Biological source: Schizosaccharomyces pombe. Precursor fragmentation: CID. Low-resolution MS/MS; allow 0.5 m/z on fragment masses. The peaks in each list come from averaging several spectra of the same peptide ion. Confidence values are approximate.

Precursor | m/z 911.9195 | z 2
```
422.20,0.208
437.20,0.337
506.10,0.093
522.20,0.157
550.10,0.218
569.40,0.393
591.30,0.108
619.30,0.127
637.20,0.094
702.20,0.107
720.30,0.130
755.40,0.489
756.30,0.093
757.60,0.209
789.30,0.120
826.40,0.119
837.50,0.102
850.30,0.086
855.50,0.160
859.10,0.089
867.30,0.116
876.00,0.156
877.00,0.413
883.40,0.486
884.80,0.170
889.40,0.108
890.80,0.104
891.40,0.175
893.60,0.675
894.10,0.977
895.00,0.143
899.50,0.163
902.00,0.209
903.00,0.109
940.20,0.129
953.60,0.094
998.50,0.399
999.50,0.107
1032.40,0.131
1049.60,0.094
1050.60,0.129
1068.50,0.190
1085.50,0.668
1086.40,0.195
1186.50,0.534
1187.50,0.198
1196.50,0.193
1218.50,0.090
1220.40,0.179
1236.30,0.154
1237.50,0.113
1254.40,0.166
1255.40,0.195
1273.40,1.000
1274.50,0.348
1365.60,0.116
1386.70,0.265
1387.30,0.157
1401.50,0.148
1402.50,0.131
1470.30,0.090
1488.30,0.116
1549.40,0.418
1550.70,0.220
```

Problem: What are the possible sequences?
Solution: IC(+57.02)YLSTSDGAWFSSTK
Est. probability: 99%

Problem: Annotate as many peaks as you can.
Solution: 422.20 (y4) | 437.20 (b3) | 522.20 (a4) | 569.40 (y5) | 619.30 (b5-H2O) | 637.20 (b5 or y12(2+)) | 720.30 (b6-H2O) | 755.40 (y6) | 756.30 (y6 M+1) | 826.40 (y7) | 855.50 (y15(2+)) | 883.40 (y8) | 998.50 (y9) | 999.50 (y9 M+1) | 1068.50 (b10) | 1085.50 (y10) | 1086.40 (y10 M+1) | 1186.50 (y11) | 1187.50 (y11 M+1) | 1273.40 (y12) | 1274.50 (y12 M+1) | 1386.70 (y13) | 1401.50 (b12) | 1402.50 (b12 M+1)

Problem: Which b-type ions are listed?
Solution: b3, b10 and b12.

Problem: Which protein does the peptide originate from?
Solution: Uncharacterized membrane protein C16E9.09c (SPBC16E9.09c, O14324), residues 103 to 118.

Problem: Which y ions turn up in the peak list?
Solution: y4, y5, y6, y7, y8, y9, y10, y11, y12, y13 and y15.

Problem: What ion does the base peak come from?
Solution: m/z 1273.40 = y12; the last 12 residues (STSDGAWFSSTK), charge 1+.